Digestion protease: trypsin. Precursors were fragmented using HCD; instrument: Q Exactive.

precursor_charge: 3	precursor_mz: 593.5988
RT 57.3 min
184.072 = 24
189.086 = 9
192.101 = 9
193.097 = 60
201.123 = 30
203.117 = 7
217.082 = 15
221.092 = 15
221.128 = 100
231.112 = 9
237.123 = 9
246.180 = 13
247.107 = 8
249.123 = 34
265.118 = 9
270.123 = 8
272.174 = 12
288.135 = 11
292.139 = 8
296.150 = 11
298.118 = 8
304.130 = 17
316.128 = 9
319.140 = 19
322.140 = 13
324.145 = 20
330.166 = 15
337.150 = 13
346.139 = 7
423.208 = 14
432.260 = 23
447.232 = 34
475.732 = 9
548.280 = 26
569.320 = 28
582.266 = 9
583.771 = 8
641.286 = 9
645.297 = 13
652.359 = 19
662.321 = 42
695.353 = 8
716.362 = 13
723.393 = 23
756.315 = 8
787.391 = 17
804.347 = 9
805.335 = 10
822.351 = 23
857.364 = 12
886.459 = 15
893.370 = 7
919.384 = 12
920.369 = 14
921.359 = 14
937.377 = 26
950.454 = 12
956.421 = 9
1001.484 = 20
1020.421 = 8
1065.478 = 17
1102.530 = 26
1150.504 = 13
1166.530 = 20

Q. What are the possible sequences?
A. GSGYTFTDYAM(ox)HWVK
P(correct): 99%

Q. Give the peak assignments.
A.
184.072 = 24 b3-H2O
189.086 = 9 unknown
192.101 = 9 unknown
193.097 = 60 unknown
201.123 = 30 unknown
203.117 = 7 unknown
217.082 = 15 unknown
221.092 = 15 unknown
221.128 = 100 unknown
231.112 = 9 unknown
237.123 = 9 unknown
246.180 = 13 y2
247.107 = 8 unknown
249.123 = 34 unknown
265.118 = 9 unknown
270.123 = 8 unknown
272.174 = 12 unknown
288.135 = 11 unknown
292.139 = 8 unknown
296.150 = 11 unknown
298.118 = 8 unknown
304.130 = 17 unknown
316.128 = 9 unknown
319.140 = 19 unknown
322.140 = 13 unknown
324.145 = 20 unknown
330.166 = 15 unknown
337.150 = 13 unknown
346.139 = 7 unknown
423.208 = 14 unknown
432.260 = 23 y3
447.232 = 34 unknown
475.732 = 9 y7²⁺
548.280 = 26 unknown
569.320 = 28 y4
582.266 = 9 unknown
583.771 = 8 y9²⁺
641.286 = 9 unknown
645.297 = 13 unknown
652.359 = 19 y5-CH4SO
662.321 = 42 unknown
695.353 = 8 unknown
716.362 = 13 y5
723.393 = 23 y6-CH4SO
756.315 = 8 unknown
787.391 = 17 y6
804.347 = 9 unknown
805.335 = 10 unknown
822.351 = 23 unknown
857.364 = 12 unknown
886.459 = 15 y7-CH4SO
893.370 = 7 unknown
919.384 = 12 unknown
920.369 = 14 unknown
921.359 = 14 unknown
937.377 = 26 unknown
950.454 = 12 y7
956.421 = 9 unknown
1001.484 = 20 y8-CH4SO
1020.421 = 8 unknown
1065.478 = 17 y8
1102.530 = 26 y9-CH4SO
1150.504 = 13 unknown
1166.530 = 20 y9

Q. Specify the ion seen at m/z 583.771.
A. Ion: y9²⁺. m/z: 583.771. Corresponds to the last 9 residues (TDYAMHWVK), charge 2+.

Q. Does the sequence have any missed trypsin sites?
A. No.

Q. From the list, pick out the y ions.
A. y2, y3, y4, y5, y6, y7, y8 and y9.